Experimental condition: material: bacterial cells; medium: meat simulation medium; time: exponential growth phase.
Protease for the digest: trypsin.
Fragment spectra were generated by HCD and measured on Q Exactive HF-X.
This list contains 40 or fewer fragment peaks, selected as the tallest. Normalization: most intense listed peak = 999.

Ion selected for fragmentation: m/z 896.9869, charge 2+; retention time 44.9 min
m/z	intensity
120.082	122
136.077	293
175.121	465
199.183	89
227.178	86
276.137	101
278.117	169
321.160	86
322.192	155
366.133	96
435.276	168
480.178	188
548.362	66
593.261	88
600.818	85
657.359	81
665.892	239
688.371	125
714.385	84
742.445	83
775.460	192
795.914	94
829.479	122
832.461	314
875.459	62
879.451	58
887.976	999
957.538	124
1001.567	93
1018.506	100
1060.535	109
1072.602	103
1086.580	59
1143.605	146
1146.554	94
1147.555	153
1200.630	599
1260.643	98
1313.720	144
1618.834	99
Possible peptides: {"EGFELQASRPQVIYR": "90%"}
Monoisotopic mass: 1791.9268 Da
Precursor mass error: +18.1 ppm
Explained intensity: 47%
Cleavages seen: 4 of 14
Residues whose order the peaks leave open: G2-E4, L5-R9, P10-Y14
Annotation:
ion	m/z
imm F	120.082
imm Y	136.077
y1	175.121
y2-NH3	321.160
y11++	665.892
y6	775.460
y14++	832.461
precursor-H2O++	887.976
y8-NH3	1001.567
b9	1018.506
y9-NH3	1072.602
b14	1618.834
Probable co-eluting peptide: SDYNLGGEQSGHIIFR/2 at m/z 896.95, with y2 322.192, b3 366.133, y3 435.276, b4 480.178, y4 548.362, b5 593.261, y6 742.445, y7 829.479, y8 957.538, y9 1086.580, y10 1143.605, y11 1200.630, y12 1313.720